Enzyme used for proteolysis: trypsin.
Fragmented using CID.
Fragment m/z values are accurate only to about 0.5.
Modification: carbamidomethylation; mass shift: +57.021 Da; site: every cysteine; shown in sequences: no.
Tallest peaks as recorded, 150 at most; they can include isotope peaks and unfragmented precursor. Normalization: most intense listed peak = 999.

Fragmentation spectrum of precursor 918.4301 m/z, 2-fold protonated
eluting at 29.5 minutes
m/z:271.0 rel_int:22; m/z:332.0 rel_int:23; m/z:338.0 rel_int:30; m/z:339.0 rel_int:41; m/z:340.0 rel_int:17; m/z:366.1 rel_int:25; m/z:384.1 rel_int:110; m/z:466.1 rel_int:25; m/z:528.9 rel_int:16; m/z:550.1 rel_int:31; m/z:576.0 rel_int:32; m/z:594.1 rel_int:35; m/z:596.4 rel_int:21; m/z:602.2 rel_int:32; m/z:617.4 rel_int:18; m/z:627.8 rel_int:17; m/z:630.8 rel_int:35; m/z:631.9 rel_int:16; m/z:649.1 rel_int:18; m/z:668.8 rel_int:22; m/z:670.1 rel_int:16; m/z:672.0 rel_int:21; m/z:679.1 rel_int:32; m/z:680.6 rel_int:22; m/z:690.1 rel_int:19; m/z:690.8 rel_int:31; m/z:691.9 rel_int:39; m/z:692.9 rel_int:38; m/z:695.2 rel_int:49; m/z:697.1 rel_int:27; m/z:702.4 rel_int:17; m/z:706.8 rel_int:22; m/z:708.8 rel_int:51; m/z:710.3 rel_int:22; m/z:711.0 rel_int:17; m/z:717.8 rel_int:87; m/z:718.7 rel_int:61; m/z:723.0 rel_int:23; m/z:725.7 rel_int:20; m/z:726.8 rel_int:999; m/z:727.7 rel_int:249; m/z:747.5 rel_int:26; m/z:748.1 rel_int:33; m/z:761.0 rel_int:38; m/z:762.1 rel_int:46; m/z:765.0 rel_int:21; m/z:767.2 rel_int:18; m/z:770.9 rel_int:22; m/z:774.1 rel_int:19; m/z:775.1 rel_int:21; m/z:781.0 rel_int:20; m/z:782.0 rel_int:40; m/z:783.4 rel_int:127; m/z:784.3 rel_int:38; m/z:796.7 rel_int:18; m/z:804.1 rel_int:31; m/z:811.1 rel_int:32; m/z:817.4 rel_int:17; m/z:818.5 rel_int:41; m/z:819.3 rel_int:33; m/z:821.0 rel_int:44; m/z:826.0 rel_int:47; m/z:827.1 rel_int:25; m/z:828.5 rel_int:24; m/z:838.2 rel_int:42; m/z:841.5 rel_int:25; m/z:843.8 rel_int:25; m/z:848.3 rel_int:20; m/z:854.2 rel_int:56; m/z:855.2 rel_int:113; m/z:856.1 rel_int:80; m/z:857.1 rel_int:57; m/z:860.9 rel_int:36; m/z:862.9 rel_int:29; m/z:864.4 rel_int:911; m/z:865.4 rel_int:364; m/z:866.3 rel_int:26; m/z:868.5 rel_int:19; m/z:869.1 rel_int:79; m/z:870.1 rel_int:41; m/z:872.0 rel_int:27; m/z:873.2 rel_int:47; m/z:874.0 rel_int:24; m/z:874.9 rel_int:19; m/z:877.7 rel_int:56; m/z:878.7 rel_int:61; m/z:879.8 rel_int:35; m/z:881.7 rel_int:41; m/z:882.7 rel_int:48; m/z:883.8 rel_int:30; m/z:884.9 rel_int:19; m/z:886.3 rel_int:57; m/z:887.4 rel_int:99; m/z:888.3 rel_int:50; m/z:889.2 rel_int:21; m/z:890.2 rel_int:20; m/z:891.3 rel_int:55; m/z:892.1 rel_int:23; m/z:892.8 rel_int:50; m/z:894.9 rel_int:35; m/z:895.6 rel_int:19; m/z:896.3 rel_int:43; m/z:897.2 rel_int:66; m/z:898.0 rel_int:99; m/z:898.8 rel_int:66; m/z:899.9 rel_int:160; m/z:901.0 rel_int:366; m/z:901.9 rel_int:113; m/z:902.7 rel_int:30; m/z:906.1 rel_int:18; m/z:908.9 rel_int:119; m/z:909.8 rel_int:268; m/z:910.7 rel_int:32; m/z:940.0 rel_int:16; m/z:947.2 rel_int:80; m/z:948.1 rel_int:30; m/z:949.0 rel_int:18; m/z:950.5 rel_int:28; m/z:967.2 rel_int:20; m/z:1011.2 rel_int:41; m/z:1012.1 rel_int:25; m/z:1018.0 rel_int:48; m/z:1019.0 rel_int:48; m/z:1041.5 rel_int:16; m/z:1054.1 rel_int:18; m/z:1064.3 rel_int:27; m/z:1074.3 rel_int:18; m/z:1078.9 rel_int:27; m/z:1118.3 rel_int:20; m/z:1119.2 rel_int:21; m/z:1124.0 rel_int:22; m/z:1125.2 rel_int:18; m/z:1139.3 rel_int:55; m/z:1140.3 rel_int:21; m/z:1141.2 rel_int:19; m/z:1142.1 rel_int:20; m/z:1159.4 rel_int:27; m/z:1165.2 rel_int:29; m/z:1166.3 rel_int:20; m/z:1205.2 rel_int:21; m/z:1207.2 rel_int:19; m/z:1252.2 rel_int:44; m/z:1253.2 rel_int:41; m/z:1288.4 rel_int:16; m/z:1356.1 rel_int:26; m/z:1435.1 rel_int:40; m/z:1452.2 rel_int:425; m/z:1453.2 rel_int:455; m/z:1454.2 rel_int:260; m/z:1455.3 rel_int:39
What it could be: {"QAAIPSEQDNSTQQYR": "almost certain, 99%"}
Calculated mass: 1834.8446 Da; Error: +0.6 ppm; Cleavages seen: 4 of 15; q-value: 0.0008; Measured neutral mass: 1834.846 Da
Interpreted peaks:
* 271.0 = b3+
* 366.1 = b4-H2O+
* 384.1 = b4+
* 466.1 = y3+
* 717.8 = y12-H2O++
* 726.8 = y12++
* 783.4 = y13++
* 896.3 = y7+
* 909.8 = precursor-H2O++